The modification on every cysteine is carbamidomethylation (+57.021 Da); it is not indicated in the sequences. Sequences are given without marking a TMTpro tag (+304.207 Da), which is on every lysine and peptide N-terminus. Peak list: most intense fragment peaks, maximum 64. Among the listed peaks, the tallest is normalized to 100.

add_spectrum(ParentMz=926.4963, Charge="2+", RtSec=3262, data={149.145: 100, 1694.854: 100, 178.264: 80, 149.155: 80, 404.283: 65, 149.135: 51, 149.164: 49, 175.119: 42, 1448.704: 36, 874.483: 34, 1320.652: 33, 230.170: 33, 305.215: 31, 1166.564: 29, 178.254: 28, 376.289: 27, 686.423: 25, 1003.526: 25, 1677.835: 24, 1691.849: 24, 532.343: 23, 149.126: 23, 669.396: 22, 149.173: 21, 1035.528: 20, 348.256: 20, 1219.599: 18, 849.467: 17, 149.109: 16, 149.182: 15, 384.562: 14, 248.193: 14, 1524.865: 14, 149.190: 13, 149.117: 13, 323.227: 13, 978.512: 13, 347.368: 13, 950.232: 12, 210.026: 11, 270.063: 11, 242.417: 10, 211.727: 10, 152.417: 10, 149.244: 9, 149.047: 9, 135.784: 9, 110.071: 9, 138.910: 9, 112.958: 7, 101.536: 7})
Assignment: VQTSEEGMPLSTIR
Assignment confidence: 99%
PTMs: only the fixed ones
Elemental formula: C72[13C]7H135N19[15N]2O27S
Monoisotopic mass: 1850.9733 Da
Mass error: +2.6 ppm
Explained intensity: 34%
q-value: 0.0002
Protein's organism: Mus musculus
Order not shown by the fragments: S4-E5, P9-I13
Marked peaks:
404.283: b1
175.119: y1
1448.704: y13
874.483: y8
1320.652: y12
305.215: intact tag
1166.564: b8
376.289: a1
686.423: y6
1003.526: y9
532.343: b2
669.396: y6-NH3
1035.528: b7
1219.599: y11
849.467: b5
978.512: b6

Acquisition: The sample was taken from Mus musculus. Experimental condition: material: heart. The protein sample was treated with trypsin for digestion. Instrument = Orbitrap Fusion Lumos; fragmentation = HCD.